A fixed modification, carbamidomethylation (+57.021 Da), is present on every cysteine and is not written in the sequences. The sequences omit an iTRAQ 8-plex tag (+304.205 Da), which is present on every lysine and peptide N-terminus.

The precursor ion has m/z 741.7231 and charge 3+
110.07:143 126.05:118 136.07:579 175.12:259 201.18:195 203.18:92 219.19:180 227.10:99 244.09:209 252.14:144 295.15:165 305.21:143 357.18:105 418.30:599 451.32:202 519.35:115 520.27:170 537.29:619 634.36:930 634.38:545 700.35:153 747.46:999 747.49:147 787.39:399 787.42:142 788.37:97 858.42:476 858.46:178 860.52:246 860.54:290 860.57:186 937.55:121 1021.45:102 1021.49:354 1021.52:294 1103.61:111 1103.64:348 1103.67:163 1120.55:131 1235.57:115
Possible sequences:
#1 LTDLLQDVYASYPQHR: 0.99
Elemental formula: C93[13C]7H155N26[15N]O30
Intensity explained: 65%
Bond coverage: 13 of 15
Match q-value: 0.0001
Protein match: Uncharacterized protein (Ahy_B03g062802, A0A444ZVR5)
Protein positions: 647-662
Species: Arachis hypogaea
Precursor neutral mass: 2222.147 Da
Residues the ladder does not order: P13-H15
Peaks accounted for:
110.07 143 imm H
126.05 118 ?
136.07 579 imm Y
175.12 259 y1
201.18 195 ?
203.18 92 ?
219.19 180 ?
227.10 99 ?
244.09 209 int(QD)
252.14 144 ?
295.15 165 y2-17
305.21 143 ?
357.18 105 int(LQD)
418.30 599 b1
451.32 202 ?
519.35 115 b2
520.27 170 y4-17
537.29 619 y4
634.36 930 b3
634.38 545 ?
700.35 153 y5
747.46 999 b4
747.49 147 ?
787.39 399 y6
787.42 142 ?
788.37 97 ?
858.42 476 y7
858.46 178 ?
860.52 246 ?
860.54 290 b5
860.57 186 ?
937.55 121 ?
1021.45 102 ?
1021.49 354 y8
1021.52 294 ?
1103.61 111 b7
1103.64 348 ?
1103.67 163 ?
1120.55 131 y9
1235.57 115 y10

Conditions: The sample originates from Arachis hypogaea. Recorded for this sample: run type: fraction series; material: shell; extract: high-pH reversed-phase peptide fraction; itraq channels: mixed treatment conditions. The protein sample was treated with trypsin for digestion. The mass spectrometer was TripleTOF 5600.